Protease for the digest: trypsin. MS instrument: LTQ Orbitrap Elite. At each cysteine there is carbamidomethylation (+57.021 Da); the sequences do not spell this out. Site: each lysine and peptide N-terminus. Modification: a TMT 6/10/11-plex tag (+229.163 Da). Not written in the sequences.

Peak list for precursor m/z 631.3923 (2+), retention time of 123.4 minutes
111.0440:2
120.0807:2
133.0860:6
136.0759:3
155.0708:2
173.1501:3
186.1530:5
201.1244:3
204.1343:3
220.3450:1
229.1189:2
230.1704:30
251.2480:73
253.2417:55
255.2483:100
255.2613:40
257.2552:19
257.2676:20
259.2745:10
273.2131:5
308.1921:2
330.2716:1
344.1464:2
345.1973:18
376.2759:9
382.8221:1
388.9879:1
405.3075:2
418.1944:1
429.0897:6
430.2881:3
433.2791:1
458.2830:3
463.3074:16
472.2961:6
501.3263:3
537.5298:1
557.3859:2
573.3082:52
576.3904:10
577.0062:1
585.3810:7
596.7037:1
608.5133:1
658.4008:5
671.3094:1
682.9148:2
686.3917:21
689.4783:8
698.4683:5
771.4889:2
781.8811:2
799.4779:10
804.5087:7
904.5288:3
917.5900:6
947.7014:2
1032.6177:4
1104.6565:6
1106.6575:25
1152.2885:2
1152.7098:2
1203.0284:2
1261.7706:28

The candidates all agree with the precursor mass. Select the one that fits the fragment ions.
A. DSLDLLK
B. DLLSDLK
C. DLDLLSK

Choose C, DLDLLSK. Matched ions (b and y): 3 for A, 6 for B and 11 for C.

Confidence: 0.98
Annotation:
230.1704	intact tag
345.1973	b1
376.2759	y1
430.2881	a2
458.2830	b2
463.3074	y2
573.3082	b3
576.3904	y3
658.4008	a4
686.3917	b4
689.4783	y4
799.4779	b5
804.5087	y5
917.5900	y6
1261.7706	p